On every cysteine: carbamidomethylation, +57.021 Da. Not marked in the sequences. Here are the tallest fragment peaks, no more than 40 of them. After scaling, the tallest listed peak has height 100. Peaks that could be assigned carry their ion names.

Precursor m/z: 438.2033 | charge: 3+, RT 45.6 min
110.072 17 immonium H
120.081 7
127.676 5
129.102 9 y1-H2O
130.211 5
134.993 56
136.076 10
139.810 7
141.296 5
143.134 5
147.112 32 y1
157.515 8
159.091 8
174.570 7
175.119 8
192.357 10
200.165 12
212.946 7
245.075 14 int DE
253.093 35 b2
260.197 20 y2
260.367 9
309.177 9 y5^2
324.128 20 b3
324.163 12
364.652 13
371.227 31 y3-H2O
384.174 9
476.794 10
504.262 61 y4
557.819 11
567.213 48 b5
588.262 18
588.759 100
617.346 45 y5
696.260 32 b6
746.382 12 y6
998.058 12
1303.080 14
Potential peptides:
1. DHANEELDELK	0.99
Modifications: none
Formula: C54H85N15O23
Calculated monoisotopic mass: 1311.5943 Da
Mass error: -4.7 ppm
Cleavages seen: 7 of 10
Protein: Golgin subfamily B member 1 (GOLGB1, Q14789)
Taxon: Homo sapiens

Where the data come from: This sample is of Homo sapiens origin. The sample was digested using trypsin. Fragmented by HCD.